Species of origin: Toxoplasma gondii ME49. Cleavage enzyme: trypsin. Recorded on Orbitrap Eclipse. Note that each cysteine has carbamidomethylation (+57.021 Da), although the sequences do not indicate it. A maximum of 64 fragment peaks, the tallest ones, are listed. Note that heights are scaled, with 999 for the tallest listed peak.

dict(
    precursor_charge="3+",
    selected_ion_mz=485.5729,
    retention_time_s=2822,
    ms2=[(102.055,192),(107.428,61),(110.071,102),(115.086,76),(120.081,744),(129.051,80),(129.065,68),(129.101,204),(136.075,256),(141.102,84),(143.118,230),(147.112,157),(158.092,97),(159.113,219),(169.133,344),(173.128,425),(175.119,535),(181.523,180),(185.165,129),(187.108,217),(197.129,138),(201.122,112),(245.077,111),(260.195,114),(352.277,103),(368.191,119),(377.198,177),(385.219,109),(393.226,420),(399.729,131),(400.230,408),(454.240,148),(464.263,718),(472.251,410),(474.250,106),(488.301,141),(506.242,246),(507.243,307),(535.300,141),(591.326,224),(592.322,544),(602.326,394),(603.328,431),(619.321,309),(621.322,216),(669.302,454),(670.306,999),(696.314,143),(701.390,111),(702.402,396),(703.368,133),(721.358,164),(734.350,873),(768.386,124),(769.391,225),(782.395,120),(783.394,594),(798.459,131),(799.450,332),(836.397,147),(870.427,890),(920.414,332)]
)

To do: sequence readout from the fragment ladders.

The neutral mass calculated from the precursor m/z 485.5729 and charge 3+ is 1453.697 Da.

The y ions, taken from the C-terminus, build up from water plus a proton (19.018):
y1 175.119: +156.101 = R
y3 393.226: +218.107 = possibly A + F
y4 464.263: +71.037 = A
y5 535.300: +71.037 = A
y6 592.322: +57.022 = G
y7 721.358: +129.036 = E
y8 836.397: +115.039 = D
Whole peptide (MH+) minus the last y ion: 618.31 = a gap of unknown composition

b ladder as read from the N-terminus, with a proton (1.007) as the base:
b(n) 385.219: +384.212 = a gap of unknown composition
b(n) 472.251: +87.032 = S
b(n) 619.321: +147.070 = F
b(n) 734.350: +115.029 = D
b(n) 920.414: +186.064 = possibly W, or A + D, or E + G

What the steps support is {384.212}SFDEGAA{218.107}R; they leave the rest open.

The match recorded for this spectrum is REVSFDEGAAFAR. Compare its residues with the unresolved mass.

384.212 Da is REV, whose residues add up to 384.212.
218.107 Da is FA, whose residues add up to 218.106.
The peptide's calculated mass is 1453.695 Da.

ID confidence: 0.99
What each peak is: [(102.055, "imm E"), (120.081, "imm F"), (158.092, "y1-NH3+"), (175.119, "y1+"), (368.191, "b3-NH3+"), (385.219, "b3+"), (393.226, "y3+"), (454.240, "b4-H2O+"), (464.263, "y4+"), (472.251, "b4+"), (535.300, "y5+"), (591.326, "a5+"), (592.322, "y6+"), (619.321, "b5+"), (721.358, "y7+"), (734.350, "b6+"), (836.397, "y8+"), (920.414, "b8+")]